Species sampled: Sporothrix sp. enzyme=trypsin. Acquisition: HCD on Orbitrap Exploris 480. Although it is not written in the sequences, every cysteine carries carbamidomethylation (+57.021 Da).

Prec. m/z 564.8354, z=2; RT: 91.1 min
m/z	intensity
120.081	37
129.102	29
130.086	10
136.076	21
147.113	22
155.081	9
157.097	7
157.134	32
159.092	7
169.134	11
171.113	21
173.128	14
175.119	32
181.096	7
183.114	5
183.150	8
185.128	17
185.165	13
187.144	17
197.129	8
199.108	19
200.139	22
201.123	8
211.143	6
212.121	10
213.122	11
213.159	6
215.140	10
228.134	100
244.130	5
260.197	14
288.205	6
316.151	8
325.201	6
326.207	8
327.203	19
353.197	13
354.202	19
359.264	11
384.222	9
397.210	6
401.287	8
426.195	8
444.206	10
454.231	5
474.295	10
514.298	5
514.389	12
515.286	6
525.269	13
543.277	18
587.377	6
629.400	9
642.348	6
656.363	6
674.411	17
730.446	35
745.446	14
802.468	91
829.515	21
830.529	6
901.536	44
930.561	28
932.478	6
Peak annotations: y1-H2O (129.102); y1-NH3 (130.086); y1 (147.113); a2 (200.139); b2 (228.134); y2 (260.197); internal SLD (316.151); b3 (327.203); y3 (359.264); b4 (384.222); y4 (474.295); y5 (587.377); y6 (674.411); y7 (745.446); y8 (802.468); y9 (901.536)
Call: (carb)-AIVGASLDVIK 0.85
Modifications: carbamylation on the N-terminus; Monoisotopic mass: 1127.6550 Da; Error: +1.1 ppm; Intensity explained: 42%; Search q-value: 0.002; Measured neutral mass: 1127.656 Da; Order not fixed by the main ion series: A1-I2